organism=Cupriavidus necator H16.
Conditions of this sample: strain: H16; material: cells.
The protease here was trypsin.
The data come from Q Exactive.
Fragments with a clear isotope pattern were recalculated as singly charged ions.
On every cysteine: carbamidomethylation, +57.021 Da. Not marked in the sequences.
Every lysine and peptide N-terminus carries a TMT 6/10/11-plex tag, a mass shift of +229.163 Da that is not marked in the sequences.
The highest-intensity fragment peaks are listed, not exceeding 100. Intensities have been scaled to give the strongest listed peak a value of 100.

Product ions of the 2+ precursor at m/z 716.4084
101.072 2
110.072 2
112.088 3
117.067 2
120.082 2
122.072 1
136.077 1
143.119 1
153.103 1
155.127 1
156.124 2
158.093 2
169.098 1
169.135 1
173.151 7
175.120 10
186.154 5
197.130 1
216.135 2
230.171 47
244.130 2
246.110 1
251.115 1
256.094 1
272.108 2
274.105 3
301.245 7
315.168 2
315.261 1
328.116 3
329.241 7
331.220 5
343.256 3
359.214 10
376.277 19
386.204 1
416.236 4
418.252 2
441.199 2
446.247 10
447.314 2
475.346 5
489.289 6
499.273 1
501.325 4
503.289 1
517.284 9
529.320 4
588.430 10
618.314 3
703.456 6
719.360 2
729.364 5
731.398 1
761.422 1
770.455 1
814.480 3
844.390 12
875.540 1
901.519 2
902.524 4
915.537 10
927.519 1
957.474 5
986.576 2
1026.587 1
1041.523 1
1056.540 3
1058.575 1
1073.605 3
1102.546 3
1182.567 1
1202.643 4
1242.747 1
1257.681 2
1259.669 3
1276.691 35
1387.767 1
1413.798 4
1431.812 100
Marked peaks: {"tag ion": 230.17, "internal-PDD": 328.12, "a1": 331.22, "b1": 359.21, "y1": 376.28, "a2": 418.25, "internal-PDDL": 441.20, "b2": 446.25, "y2": 475.35, "a3": 489.29, "b3-18": 499.27, "b3": 517.28, "y3": 588.43, "y4": 703.46, "b5": 729.36, "b6": 844.39, "y6": 915.54, "b7": 957.47, "y7": 986.58, "b8": 1056.54, "y8": 1073.61, "prec": 1431.81}
Call: ESAPDDLVK (99%)
Mods: only the fixed ones
Formula: C57[13C]8H108N12[15N]2O21
Mass error: -0.0 ppm
Share of listed intensity explained: 61%
Bonds covered: 7 of 8
Protein match: Response regulator transcription factor (H16_A0153, Q0KFB6)
Order taken from the database: P4-D5